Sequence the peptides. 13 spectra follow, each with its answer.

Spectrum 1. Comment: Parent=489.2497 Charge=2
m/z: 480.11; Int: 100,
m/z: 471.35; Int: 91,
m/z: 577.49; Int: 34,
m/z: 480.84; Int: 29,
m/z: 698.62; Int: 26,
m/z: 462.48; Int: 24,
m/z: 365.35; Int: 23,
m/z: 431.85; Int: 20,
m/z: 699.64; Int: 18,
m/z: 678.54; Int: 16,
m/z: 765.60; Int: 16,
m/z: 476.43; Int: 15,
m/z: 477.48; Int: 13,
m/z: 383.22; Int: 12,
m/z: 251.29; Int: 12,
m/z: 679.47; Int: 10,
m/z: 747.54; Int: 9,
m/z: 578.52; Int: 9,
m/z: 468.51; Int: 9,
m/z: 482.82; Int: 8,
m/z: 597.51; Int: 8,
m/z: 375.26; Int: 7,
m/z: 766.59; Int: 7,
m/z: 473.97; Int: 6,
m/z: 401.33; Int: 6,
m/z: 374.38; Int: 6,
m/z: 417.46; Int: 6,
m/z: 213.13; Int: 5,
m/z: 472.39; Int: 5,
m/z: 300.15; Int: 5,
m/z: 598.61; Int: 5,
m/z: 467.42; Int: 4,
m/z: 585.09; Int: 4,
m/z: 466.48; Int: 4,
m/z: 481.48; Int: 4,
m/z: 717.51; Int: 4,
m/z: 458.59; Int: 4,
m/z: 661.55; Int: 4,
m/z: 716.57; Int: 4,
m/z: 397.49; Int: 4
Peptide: DPSTTTLSR (prob. 99%)
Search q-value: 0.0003
Species: Selaginella moellendorffii
Residues the ladder does not order: S8-R9
Fragment ions: b2 at 213.13; b3 at 300.15; y3 at 375.26; b4-H2O or y7²⁺ at 383.22; b4 at 401.33; y8²⁺ at 431.85; y4 at 476.43; p-H2O²⁺ at 480.11; y5 at 577.49; y5 isotope at 578.52; y6-NH3 at 661.55; y6 at 678.54; y6 isotope at 679.47; b7 at 716.57; y7-H2O at 747.54; y7 at 765.60; y7 isotope at 766.59

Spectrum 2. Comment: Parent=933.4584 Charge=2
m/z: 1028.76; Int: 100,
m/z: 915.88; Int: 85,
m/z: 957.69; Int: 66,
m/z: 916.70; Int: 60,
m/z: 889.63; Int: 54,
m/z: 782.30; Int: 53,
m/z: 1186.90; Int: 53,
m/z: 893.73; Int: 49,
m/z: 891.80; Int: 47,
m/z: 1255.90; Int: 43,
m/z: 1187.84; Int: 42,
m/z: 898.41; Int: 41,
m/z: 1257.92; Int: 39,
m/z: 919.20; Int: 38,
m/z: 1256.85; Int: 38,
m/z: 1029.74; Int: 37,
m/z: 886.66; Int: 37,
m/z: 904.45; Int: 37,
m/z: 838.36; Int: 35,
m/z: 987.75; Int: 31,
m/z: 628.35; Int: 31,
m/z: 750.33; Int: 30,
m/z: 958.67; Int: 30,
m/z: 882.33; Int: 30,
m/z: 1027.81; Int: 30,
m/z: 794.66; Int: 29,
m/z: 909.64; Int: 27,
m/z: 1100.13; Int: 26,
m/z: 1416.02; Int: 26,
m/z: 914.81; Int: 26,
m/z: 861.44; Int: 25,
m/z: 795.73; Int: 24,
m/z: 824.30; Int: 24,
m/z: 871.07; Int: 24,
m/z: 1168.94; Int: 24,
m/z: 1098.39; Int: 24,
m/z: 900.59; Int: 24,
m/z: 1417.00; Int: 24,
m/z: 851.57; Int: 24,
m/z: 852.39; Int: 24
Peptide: GFVFGTASAAYQYEGAVK (prob. 90%)
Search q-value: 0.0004
Species: Selaginella moellendorffii
Residues the ladder does not order: G1-V3, G5-T6, S8-A9, Q12-K18
Fragment ions: y15²⁺ at 782.30; y7 at 794.66; b10 at 909.64; y8 at 957.69; y8 isotope at 958.67; y9 at 1028.76; y9 isotope at 1029.74; y11 at 1186.90; y11 isotope at 1187.84; y12 at 1257.92; y14 at 1416.02; y14 isotope at 1417.00

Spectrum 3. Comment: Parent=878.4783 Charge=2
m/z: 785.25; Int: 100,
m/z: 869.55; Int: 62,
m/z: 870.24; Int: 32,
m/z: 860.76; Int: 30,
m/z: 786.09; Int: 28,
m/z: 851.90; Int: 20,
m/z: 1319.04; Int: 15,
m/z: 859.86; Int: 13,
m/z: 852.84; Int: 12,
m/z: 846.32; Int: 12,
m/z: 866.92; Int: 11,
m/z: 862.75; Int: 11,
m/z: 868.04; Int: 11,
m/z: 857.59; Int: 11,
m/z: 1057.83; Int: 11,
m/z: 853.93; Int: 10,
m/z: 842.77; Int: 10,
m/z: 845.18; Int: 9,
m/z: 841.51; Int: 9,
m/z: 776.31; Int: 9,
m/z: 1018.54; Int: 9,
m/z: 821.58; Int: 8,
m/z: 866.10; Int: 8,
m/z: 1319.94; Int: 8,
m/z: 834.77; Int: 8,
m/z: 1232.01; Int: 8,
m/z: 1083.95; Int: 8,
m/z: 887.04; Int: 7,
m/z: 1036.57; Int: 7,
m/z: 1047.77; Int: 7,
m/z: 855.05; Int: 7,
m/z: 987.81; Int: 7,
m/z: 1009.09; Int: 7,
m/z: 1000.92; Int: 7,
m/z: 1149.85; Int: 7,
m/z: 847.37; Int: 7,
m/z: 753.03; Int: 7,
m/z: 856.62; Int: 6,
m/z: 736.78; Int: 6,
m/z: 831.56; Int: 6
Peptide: QPVISSSGLDSLSQPIK (prob. 90%)
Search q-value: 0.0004
Species: Selaginella moellendorffii
Residues the ladder does not order: Q1-I4, L9-K17
Fragment ions: y9 at 1000.92; y10 at 1057.83; y12 at 1232.01; y13 at 1319.04; y13 isotope at 1319.94

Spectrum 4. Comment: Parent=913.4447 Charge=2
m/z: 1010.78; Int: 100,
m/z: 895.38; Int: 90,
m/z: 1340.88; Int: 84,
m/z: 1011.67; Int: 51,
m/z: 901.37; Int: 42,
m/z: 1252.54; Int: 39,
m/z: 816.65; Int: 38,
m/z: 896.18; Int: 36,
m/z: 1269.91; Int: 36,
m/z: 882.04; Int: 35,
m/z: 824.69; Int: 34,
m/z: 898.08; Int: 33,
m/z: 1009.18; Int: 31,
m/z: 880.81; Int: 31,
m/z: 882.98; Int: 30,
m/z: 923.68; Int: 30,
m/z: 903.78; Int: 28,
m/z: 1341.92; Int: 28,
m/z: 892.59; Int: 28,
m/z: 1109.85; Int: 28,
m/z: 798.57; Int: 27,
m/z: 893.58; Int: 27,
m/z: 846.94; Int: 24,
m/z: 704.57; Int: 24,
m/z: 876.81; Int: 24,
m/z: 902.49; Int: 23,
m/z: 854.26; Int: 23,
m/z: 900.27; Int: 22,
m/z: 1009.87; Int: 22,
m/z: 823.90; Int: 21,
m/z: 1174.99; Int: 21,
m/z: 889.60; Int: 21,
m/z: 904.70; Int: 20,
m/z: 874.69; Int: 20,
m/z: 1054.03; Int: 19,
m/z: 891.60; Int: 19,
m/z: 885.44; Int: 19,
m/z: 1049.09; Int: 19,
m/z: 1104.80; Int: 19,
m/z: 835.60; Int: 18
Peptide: GVDTIAC(cam)VSVNDAFVMK (prob. 90%)
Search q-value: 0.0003
Species: Selaginella moellendorffii
Residues the ladder does not order: G1-V2, D3-I5, N11-K17
Fragment ions: b8-H2O at 798.57; b8 at 816.65; y7 at 824.69; y15²⁺ at 835.60; b9 at 903.78; y8 at 923.68; y9 at 1010.78; y9 isotope at 1011.67; y10 at 1109.85; y11 at 1269.91; y12 at 1340.88; y12 isotope at 1341.92

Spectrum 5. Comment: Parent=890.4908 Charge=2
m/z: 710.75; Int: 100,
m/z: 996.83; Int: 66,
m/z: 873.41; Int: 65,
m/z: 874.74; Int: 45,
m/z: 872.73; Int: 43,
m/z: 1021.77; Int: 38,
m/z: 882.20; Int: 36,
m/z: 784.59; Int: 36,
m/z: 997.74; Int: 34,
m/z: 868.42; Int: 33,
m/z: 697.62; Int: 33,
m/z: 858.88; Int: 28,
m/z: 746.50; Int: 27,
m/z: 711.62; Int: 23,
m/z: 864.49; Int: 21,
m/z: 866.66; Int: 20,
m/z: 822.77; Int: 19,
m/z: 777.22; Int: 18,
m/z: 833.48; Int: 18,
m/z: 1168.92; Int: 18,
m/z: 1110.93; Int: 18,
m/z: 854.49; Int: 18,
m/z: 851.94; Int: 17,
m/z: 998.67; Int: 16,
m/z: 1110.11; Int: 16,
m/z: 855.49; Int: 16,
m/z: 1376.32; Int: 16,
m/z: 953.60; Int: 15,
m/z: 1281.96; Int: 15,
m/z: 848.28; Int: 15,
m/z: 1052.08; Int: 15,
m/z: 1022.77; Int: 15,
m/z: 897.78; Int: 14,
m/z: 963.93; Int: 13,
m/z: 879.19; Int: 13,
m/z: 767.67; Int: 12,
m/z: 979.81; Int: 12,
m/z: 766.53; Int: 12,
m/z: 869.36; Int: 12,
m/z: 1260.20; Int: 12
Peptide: LNTNDLIVLSGGHTLGR (prob. 90%)
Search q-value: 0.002
Residues the ladder does not order: L1-N2, T3-V8, L9-S10, G11-R17
Fragment ions: y7 at 697.62; b7-H2O or y8-H2O at 766.53; b7-NH3 or y8-NH3 at 767.67; y15²⁺ at 777.22; y8 or b7 at 784.59; b8-NH3 at 866.66; y9 at 897.78; b9-NH3 or y10-NH3 at 979.81; y10 or b9 at 996.83

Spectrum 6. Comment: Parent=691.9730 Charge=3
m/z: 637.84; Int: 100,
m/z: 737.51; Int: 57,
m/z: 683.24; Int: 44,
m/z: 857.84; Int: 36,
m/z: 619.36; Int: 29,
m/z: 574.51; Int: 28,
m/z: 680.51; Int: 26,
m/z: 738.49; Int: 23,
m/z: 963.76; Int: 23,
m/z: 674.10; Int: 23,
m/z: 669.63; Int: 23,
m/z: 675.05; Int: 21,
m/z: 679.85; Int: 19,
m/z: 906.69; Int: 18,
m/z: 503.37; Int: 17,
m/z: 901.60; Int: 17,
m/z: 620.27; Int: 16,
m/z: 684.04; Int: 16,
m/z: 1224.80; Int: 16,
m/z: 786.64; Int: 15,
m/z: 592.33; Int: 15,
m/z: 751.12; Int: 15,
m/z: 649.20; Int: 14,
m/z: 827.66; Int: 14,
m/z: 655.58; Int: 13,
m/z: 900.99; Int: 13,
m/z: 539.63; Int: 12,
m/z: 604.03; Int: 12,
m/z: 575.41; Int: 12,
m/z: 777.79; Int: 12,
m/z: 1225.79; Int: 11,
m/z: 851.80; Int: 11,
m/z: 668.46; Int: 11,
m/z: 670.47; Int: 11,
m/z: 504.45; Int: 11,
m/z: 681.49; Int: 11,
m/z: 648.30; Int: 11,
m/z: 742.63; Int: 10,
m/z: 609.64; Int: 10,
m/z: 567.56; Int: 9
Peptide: SWSPSGTDGSFDIYASDGPK (prob. 90%)
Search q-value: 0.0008
Species: Selaginella moellendorffii
Residues the ladder does not order: S1-W2, P4-D12, S16-K20
Fragment ions: y5 at 503.37; y6 at 574.51; y6 isotope at 575.41; b12-H2O²⁺ at 604.03; b13²⁺ at 669.63; y7 at 737.51; y7 isotope at 738.49; b14²⁺ at 751.12; b15²⁺ at 786.64; y17²⁺ at 857.84; y18²⁺ at 900.99; b12 at 1224.80; b12 isotope at 1225.79

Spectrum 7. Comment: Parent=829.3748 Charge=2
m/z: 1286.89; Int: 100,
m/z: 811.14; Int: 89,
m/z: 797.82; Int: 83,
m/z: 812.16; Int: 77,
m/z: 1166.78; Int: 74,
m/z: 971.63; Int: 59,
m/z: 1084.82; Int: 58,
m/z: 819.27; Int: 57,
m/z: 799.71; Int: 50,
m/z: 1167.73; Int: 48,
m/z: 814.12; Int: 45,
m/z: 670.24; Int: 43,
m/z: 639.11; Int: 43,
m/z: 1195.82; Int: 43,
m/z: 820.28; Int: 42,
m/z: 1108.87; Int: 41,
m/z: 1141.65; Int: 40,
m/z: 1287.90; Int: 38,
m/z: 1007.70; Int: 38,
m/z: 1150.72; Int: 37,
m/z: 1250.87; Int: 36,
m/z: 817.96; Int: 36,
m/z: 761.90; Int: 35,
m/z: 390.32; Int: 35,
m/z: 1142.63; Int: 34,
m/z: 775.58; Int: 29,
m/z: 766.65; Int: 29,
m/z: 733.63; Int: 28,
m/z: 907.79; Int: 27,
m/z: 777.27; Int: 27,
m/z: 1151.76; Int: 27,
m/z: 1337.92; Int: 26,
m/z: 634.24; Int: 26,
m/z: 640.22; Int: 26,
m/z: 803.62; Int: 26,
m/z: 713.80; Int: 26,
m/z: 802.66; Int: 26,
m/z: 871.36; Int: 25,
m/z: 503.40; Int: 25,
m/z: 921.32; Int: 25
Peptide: EADFSTDEM(ox)ILSAGR (prob. 90%)
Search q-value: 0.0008
Residues the ladder does not order: E1-F4, E8-I10, S12-R15
Fragment ions: y4 at 390.32; y5 at 503.40; b7 at 766.65; y9 at 1007.70; y10 at 1108.87; y11 at 1195.82; b12-H2O at 1337.92

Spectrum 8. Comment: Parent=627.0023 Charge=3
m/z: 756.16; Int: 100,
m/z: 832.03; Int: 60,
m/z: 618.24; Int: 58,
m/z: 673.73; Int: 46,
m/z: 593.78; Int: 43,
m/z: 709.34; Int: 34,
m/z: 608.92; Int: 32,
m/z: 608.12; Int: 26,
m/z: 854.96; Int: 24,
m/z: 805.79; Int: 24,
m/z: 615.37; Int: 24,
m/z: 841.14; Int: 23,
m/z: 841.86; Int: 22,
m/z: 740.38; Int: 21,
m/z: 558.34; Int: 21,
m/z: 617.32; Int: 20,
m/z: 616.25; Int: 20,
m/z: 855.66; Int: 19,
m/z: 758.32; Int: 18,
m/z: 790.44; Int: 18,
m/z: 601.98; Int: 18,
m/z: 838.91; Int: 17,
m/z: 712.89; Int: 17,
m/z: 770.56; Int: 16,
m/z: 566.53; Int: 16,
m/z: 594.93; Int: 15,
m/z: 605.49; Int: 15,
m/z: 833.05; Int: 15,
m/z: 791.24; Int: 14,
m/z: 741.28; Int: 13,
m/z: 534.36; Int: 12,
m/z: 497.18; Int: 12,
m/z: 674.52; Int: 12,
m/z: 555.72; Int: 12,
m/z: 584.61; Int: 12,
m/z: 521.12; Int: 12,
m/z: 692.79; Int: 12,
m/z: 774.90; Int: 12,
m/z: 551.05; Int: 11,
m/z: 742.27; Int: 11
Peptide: TPAVSLLDAGALSVHAGDGK (prob. 90%)
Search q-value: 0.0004
Species: Selaginella moellendorffii
Residues the ladder does not order: T1-P2, A3-V4, S5-L12, S13-K20
Fragment ions: y16²⁺ at 756.16; y8 at 770.56; y18²⁺ at 841.14

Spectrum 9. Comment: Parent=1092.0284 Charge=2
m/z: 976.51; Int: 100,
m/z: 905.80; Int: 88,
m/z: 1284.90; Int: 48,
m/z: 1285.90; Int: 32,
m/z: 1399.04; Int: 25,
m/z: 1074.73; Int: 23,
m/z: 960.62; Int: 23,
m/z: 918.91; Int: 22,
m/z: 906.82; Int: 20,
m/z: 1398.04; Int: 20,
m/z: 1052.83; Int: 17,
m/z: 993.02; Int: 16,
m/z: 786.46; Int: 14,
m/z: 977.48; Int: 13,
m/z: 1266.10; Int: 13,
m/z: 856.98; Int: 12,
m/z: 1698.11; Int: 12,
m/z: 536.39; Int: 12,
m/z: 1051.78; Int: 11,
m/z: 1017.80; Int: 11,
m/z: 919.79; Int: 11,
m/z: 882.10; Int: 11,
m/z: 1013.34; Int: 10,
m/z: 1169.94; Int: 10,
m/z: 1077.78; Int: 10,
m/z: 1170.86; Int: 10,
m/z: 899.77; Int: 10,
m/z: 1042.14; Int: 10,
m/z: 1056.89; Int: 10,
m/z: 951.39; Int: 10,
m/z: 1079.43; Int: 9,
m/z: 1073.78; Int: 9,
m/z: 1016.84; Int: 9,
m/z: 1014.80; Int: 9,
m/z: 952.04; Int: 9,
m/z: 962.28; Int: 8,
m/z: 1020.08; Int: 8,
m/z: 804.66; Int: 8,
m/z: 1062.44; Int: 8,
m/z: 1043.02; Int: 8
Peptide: SGVNEDALIDQNEYVELFK (prob. 90%)
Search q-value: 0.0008
Species: Selaginella moellendorffii
Residues the ladder does not order: S1-L8, Q11-V15, E16-K19
Fragment ions: y4 at 536.39; b8 at 786.46; b9 at 899.77; b10 at 1014.80; y9 at 1169.94; y10 at 1284.90; y10 isotope at 1285.90; y11 at 1398.04

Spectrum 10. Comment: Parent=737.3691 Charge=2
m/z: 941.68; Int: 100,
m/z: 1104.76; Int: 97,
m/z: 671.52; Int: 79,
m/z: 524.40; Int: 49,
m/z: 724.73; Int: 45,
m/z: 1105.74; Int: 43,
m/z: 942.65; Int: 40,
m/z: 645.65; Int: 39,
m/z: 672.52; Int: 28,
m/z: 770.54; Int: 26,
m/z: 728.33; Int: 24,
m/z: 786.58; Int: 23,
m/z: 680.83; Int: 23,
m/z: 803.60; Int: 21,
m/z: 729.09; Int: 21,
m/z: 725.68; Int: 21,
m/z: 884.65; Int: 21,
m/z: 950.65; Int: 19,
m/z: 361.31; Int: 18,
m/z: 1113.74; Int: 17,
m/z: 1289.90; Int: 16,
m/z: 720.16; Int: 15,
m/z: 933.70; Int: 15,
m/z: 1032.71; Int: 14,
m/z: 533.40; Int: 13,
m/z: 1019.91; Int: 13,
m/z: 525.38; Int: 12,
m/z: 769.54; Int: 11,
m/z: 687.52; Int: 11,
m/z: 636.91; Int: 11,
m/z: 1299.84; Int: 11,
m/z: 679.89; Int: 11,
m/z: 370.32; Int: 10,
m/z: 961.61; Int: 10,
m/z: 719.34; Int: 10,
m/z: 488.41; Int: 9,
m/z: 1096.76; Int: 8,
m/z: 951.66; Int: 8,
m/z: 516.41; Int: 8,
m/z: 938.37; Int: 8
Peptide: LAGQYGNVFYWR (prob. 99%)
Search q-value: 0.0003
Residues the ladder does not order: L1-A2, G3-Q4
Fragment ions: y2 at 361.31; b4 at 370.32; b5-NH3 at 516.41; y3 at 524.40; y3 isotope at 525.38; b5 at 533.40; y10²⁺ at 645.65; y4 at 671.52; y4 isotope at 672.52; b7-NH3 at 687.52; y5 at 770.54; b8-NH3 at 786.58; b8 at 803.60; y6 at 884.65; b9-NH3 at 933.70; y7 at 941.68; y7 isotope at 942.65; b9 at 950.65; b9 isotope at 951.66; b10-NH3 at 1096.76; y8 at 1104.76; y8 isotope at 1105.74; b10 at 1113.74; y10 at 1289.90; b11 at 1299.84

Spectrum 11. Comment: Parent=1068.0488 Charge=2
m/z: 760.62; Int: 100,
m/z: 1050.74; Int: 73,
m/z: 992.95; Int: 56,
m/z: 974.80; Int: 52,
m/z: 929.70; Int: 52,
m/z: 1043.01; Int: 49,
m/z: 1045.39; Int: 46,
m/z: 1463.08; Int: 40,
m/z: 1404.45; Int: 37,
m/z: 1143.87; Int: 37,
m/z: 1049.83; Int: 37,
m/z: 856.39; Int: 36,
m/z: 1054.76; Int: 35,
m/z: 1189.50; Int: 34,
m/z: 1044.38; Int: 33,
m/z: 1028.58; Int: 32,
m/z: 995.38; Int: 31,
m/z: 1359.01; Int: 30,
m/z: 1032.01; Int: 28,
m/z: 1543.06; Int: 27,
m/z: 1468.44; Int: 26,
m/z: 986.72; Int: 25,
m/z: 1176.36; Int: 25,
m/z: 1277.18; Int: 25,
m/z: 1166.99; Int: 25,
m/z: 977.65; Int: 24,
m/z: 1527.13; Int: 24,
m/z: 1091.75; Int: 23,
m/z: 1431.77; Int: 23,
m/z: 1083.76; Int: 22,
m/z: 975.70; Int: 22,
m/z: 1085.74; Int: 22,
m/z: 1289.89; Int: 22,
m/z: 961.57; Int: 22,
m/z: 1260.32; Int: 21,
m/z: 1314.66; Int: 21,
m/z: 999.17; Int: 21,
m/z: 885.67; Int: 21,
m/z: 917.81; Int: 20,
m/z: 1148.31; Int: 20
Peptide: TSIAGGWSSNSITITNAWIR (prob. 90%)
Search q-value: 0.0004
Residues the ladder does not order: T1-I3, A4-W7, S8-N10, S11-I12, T13-R20
Fragment ions: y6 or b8 at 760.62; y17²⁺ at 917.81; b10 at 961.57; y8 at 974.80; y8 isotope at 975.70; y13 at 1463.08

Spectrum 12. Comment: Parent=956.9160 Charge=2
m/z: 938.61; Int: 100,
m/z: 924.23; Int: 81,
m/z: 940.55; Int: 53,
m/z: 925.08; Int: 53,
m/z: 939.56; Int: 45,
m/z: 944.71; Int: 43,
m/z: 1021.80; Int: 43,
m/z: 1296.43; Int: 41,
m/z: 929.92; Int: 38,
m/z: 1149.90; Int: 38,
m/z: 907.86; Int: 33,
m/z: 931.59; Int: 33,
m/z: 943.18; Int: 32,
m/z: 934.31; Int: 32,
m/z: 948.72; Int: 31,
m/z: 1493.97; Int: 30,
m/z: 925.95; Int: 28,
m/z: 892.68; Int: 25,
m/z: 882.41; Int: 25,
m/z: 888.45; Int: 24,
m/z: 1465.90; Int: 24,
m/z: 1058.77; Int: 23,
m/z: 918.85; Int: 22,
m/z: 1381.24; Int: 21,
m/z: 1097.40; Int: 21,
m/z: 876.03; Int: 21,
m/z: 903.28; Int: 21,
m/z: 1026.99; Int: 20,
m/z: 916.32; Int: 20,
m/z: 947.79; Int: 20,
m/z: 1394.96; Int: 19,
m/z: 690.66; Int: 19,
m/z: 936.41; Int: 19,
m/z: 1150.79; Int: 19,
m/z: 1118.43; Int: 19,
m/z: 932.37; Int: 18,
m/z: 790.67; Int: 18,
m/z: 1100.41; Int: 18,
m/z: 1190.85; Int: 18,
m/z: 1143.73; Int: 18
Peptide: (pyro)-QYDLNFKEENNDGSEK (prob. 90%)
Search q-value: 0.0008
Residues the ladder does not order: Q1-F6, K7-D12, G13-K16
Fragment ions: y8 or b7 at 892.68; y9 or b8 at 1021.80; y10 at 1149.90; a12 at 1465.90; b12 at 1493.97

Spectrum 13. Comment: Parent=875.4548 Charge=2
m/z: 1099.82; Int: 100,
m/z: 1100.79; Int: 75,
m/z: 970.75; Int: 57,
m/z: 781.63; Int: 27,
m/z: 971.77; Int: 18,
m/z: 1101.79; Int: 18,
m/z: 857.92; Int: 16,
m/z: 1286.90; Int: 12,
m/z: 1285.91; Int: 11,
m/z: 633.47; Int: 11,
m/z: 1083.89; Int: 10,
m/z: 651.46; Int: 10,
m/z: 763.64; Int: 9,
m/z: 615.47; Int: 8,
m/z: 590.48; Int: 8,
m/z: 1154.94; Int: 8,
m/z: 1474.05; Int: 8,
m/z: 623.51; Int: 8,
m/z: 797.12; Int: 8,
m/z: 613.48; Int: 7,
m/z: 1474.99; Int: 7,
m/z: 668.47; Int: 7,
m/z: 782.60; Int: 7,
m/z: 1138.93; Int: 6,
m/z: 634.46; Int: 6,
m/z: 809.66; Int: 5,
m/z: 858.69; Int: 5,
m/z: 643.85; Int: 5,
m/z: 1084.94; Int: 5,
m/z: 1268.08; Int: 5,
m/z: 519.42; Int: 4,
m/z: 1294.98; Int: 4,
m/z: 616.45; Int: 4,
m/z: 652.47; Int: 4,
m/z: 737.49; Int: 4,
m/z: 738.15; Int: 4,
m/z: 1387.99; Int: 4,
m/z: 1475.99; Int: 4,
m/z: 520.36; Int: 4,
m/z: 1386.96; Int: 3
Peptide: YLSTWPEALVAWWK (prob. 90%)
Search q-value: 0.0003
Residues the ladder does not order: Y1-L2, P6-V10, W12-K14
Fragment ions: y3 at 519.42; y4 at 590.48; a5 at 623.51; b5-H2O at 633.47; b5-H2O isotope at 634.46; b5 at 651.46; b5 isotope at 652.47; y12²⁺ at 737.49; y9 at 1099.82; y9 isotope at 1100.79; y10 at 1285.91; y11 at 1386.96; y12 at 1474.05; y12 isotope at 1474.99

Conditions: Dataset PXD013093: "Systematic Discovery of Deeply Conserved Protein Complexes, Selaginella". In terms of species, the sample is from Selaginella moellendorffii. Digested with trypsin. Acquired on Orbitrap Fusion Lumos. MS2 resolution: low (0.5 m/z tolerance).